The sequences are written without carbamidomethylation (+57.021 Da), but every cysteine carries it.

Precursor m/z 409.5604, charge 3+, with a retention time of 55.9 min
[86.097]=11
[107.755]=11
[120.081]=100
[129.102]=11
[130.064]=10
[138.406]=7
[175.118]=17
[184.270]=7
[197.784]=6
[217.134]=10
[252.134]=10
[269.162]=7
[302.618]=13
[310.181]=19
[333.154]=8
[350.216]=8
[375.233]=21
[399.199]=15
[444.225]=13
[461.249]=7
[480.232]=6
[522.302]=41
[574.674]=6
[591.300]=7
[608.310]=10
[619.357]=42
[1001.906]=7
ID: KFGQFPFSLR - 99%
Modified residues: none
Calculated mass: 1225.6608 Da
Mass error: -1.1 ppm
Intensity explained: 67%
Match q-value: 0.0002
Protein: Peptidase M24 domain-containing protein (ASPBRDRAFT_210969, A0A1L9U6A5)
Location: 292-301
Measured neutral mass: 1225.659 Da
Marked peaks:
86.097 → imm. L/I
120.081 → imm. F
175.118 → y1
310.181 → y5++
333.154 → internal FGQ
375.233 → y3
444.225 → b4-NH3
461.249 → b4
522.302 → y4
608.310 → b5
619.357 → y5

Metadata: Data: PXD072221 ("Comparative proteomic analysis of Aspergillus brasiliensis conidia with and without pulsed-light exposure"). The sample analysed here came from Aspergillus brasiliensis CBS 101740. Sample details: strain: CBS 101740; material: conidia; treatment: untreated control; dose: 0 J/cm2. Digestion enzyme: trypsin. Source instrument: Q Exactive HF.